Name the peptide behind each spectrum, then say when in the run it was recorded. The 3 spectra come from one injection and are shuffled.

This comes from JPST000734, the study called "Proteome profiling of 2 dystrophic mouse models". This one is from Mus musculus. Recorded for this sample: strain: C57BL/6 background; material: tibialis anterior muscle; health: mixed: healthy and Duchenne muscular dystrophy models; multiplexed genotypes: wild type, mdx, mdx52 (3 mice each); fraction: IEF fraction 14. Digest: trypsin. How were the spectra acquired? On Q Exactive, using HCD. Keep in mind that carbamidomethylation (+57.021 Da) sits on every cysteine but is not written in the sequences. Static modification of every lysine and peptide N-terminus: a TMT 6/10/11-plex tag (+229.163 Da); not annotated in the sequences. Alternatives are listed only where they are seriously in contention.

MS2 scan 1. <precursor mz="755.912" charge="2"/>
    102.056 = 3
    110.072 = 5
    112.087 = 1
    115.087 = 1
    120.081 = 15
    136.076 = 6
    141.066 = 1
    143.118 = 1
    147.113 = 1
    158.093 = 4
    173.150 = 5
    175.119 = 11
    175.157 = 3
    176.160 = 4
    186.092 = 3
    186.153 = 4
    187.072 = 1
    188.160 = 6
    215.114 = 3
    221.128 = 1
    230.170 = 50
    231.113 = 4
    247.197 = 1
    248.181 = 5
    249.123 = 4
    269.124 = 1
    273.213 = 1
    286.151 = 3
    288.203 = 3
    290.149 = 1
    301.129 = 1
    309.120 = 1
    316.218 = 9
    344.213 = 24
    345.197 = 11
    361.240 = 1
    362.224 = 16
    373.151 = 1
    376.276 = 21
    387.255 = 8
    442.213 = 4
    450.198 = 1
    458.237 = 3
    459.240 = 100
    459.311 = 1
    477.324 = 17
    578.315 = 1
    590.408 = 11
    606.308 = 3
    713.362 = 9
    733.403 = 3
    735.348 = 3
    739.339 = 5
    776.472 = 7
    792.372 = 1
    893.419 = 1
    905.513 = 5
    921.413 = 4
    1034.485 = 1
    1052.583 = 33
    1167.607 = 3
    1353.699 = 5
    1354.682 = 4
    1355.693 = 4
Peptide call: NN[+0.9840]FEGEITK, probability 99%
Peak labels: Imm-E 102.06; Imm-F 120.08; internal EG 187.07; tag ion 230.17; a(1) 316.22; b(1) 344.21; y(1) 376.28; b(2)-NH3 442.21; b(2) 459.24; y(2)-H2O 459.31; y(2) 477.32; a(3) 578.32; y(3) 590.41; b(3) 606.31; b(4) 735.35; y(5) 776.47; b(5) 792.37; a(6) 893.42; y(6) 905.51; b(6) 921.41; y(7) 1052.58; y(8) 1167.61
RT (min): 41.8

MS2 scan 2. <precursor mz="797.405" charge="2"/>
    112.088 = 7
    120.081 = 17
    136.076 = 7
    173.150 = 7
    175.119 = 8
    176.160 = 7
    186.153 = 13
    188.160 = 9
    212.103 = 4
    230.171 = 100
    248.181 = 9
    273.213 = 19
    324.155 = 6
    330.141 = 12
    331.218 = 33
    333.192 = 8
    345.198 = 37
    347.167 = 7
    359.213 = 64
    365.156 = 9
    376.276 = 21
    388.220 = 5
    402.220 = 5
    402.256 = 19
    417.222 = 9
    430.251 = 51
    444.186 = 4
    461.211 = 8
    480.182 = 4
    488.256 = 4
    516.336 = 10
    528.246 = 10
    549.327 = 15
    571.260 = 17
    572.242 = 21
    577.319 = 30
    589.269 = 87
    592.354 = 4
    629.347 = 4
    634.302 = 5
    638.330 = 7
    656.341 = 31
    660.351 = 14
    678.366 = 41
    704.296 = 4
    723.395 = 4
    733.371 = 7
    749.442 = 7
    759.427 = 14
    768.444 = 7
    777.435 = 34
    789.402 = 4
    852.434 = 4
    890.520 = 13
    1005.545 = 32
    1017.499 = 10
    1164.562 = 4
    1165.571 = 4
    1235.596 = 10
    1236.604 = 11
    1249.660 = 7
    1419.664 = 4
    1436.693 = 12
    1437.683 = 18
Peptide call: EAFTVIDQNRDG, probability 99%
Peak labels: Imm-R-NH3 112.09; Imm-F 120.08; tag ion 230.17; y(3)-NH3 330.14; a(1) 331.22; y(3) 347.17; b(1) 359.21; a(2) 402.26; b(2) 430.25; y(4)-NH3 444.19; y(4) 461.21; a(3) 549.33; y(5)-H2O 571.26; y(5)-NH3 572.24; b(3) 577.32; y(5) 589.27; b(4)-H2O 660.35; b(4) 678.37; y(6) 704.30; a(5) 749.44; b(5)-H2O 759.43; b(5) 777.44; b(6) 890.52; b(7) 1005.55; y(9) 1017.50; y(10) 1164.56; y(10) M+1 1165.57; y(11) 1235.60; y(11) M+1 1236.60
RT (min): 41.0

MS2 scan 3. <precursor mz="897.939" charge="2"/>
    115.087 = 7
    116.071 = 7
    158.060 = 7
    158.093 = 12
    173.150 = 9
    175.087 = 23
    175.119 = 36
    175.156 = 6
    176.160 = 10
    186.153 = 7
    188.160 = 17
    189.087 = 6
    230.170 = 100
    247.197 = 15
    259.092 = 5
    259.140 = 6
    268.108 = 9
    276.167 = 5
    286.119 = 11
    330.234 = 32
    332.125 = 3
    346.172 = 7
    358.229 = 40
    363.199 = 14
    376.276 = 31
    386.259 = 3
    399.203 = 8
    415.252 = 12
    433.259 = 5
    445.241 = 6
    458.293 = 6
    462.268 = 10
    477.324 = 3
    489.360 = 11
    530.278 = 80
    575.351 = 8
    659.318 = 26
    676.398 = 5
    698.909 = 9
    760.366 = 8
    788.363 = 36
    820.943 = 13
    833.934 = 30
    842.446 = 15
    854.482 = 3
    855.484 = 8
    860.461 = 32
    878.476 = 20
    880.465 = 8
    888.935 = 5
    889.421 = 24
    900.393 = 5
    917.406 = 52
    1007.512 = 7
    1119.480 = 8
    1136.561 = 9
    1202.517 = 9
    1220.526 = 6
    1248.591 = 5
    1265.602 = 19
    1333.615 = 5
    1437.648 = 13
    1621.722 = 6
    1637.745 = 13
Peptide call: QGDEEEW[+15.9949]TIVSTR, probability 90%
Peak labels: y(1)-NH3 158.09; y(1) 175.12; internal ST 189.09; tag ion 230.17; internal EE 259.09; y(2)-NH3 259.14; y(2) 276.17; a(1) 330.23; internal EW[+15.9949] 332.13; y(3)-NH3 346.17; b(1) 358.23; y(3) 363.20; b(2) 415.25; y(4)-NH3 445.24; y(4) 462.27; b(3) 530.28; y(5) 575.35; b(4) 659.32; y(6) 676.40; a(5) 760.37; b(5) 788.36; y(7)-H2O 860.46; y(7) 878.48; precursor-H2O++ 888.94; precursor-NH3++ 889.42; b(6) 917.41; y(8) 1007.51; b(7) 1119.48; y(9) 1136.56; b(8)-H2O 1202.52; b(8) 1220.53; y(10) 1265.60; b(9) 1333.62; y(12) 1437.65
RT (min): 36.9